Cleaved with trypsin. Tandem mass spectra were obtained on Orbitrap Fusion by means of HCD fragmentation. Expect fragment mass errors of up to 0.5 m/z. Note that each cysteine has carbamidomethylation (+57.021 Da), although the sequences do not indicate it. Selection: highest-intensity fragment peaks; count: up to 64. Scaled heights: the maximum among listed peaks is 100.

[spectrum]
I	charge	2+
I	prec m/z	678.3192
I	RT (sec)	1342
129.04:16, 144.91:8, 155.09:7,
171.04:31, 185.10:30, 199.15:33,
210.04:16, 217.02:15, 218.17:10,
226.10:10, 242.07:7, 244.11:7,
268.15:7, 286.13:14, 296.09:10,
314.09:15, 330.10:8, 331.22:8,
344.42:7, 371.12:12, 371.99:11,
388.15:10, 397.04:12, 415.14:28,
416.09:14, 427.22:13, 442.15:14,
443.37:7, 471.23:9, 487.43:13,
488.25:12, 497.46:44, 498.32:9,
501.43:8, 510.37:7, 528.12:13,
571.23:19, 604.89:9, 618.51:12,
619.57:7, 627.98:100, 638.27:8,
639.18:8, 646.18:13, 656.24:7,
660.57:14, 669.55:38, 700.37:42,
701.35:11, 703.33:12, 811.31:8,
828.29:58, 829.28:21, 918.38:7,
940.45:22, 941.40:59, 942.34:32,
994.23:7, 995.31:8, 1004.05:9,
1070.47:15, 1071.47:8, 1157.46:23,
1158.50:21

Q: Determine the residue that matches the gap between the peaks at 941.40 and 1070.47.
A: The observed gap, 129.07, agrees with the residue mass of glutamate (E), 129.04.

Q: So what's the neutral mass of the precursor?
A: It is 1354.624 Da, since (m/z − 1.00728) × 2 gives that value.

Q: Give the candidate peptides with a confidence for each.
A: TPSELQEEQER(+10)
Estimated confidence: 0.99

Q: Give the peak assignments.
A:
m/z 627.98: y10++
m/z 941.40: y7
m/z 828.29: y6
m/z 700.37: y5
m/z 669.55: precursor-H2O++
m/z 199.15: b2
m/z 942.34: y7 13C
m/z 171.04: a2
m/z 185.10: y1
m/z 415.14: b4
m/z 1157.46: y9
m/z 1158.50: y9 13C
m/z 829.28: y6 13C
m/z 571.23: y4
m/z 1070.47: y8
m/z 314.09: y2
m/z 442.15: y3
m/z 286.13: b3
m/z 528.12: b5
m/z 397.04: b4-H2O
m/z 701.35: y5 13C
m/z 296.09: y2-H2O
m/z 471.23: y7++
m/z 1071.47: y8 13C
m/z 639.18: b6-NH3
m/z 811.31: y6-NH3
m/z 638.27: b6-H2O
m/z 656.24: b6
m/z 268.15: b3-H2O

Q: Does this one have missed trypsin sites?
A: No, none.

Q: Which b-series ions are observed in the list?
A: b2, b3, b4, b5 and b6.

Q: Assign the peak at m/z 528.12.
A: m/z 528.12 is labelled b5, which refers to the first 5 residues (TPSEL), charge 1+.

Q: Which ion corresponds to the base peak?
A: The peak at m/z 627.98 comes from y10++, that is, the last 10 residues (PSELQEEQER), charge 2+.